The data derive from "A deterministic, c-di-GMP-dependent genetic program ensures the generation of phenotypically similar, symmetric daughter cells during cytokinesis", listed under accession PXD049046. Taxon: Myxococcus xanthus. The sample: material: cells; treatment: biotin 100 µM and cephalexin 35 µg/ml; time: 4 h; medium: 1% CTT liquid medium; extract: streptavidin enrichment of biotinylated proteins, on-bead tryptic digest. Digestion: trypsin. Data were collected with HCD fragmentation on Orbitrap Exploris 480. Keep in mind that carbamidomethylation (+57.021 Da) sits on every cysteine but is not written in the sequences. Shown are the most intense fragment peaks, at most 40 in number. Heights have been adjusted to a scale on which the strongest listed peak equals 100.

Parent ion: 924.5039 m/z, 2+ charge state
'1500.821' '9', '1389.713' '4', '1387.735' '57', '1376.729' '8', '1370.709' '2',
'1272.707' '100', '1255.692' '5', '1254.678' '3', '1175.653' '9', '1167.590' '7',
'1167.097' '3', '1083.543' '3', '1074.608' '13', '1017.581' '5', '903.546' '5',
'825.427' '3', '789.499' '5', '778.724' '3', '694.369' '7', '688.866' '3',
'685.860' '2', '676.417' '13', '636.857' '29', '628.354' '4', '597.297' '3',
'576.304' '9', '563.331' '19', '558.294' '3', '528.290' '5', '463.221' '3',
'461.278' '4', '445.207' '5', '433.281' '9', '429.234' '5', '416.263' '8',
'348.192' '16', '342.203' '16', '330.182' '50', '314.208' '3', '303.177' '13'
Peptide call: FSLIDPTGNNIIFIQR - 0.99
PTMs: none
Monoisotopic mass: 1846.9941 Da
Bonds covered: 12 of 15
From protein: Glyoxalase (BHS09_10515, A0AAE6FY78)
Location: 122-137
Neutral mass: 1846.993 Da
Order not shown by the fragments: F1-L3, Q15-R16
Fragment assignments:
y2	303.177
internal SLI	314.208
b3-18	330.182
internal LID	342.203
b3	348.192
y3	416.263
internal SLID	429.234
a4	433.281
b4	461.278
b5-18	558.294
y4	563.331
b5	576.304
internal PTGNNI	597.297
y11(2+)	636.857
y5	676.417
y12-17(2+)	685.860
y12(2+)	694.369
y6	789.499
y7	903.546
y8	1017.581
y9	1074.608
y10	1175.653
y11-17	1255.692
y11	1272.707
y12-17	1370.709
y12	1387.735
y13	1500.821